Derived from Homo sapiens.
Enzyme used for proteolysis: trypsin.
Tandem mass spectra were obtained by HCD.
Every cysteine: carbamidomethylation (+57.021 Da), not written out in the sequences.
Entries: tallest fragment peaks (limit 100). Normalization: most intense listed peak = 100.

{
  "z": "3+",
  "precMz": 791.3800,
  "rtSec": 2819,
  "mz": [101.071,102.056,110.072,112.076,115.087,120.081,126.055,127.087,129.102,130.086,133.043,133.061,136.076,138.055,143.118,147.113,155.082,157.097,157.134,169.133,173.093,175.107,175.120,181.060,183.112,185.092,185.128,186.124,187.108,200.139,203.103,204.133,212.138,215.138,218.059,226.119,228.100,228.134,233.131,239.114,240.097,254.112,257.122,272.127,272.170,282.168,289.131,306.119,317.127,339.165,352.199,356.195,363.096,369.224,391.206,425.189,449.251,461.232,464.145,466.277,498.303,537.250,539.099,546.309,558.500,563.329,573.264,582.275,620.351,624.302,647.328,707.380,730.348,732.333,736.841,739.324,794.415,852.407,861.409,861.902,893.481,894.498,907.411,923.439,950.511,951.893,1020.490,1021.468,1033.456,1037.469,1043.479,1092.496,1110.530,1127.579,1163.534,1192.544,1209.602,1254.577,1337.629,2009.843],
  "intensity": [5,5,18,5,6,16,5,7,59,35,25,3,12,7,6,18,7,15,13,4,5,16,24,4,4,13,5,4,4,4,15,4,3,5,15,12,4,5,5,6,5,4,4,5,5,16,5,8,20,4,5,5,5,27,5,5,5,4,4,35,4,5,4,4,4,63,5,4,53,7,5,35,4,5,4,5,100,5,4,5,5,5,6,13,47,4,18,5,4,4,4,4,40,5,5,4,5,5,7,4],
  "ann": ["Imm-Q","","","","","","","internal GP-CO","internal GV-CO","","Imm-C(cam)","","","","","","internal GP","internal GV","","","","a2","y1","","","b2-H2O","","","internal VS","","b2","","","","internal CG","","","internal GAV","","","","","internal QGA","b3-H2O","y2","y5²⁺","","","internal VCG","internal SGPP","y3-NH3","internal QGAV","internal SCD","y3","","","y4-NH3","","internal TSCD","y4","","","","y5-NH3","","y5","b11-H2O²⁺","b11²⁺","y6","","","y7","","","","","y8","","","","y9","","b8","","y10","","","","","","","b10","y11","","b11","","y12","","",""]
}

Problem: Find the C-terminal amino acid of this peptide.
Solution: Arginine [R].

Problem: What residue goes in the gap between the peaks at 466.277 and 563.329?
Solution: The gap amounts to 97.052; the matching residue is proline (P) at residue mass 97.053.

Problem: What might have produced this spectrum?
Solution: TTSCDTKLQGAVCGVSSGPPPPR (prob. 0.99)

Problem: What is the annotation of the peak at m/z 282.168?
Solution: The ion y5²⁺ gives the peak at m/z 282.168; it corresponds to the last 5 residues (PPPPR), charge 2+.

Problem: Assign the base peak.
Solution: The peak at m/z 794.415 belongs to y8, i.e. the last 8 residues (SSGPPPPR), charge 1+.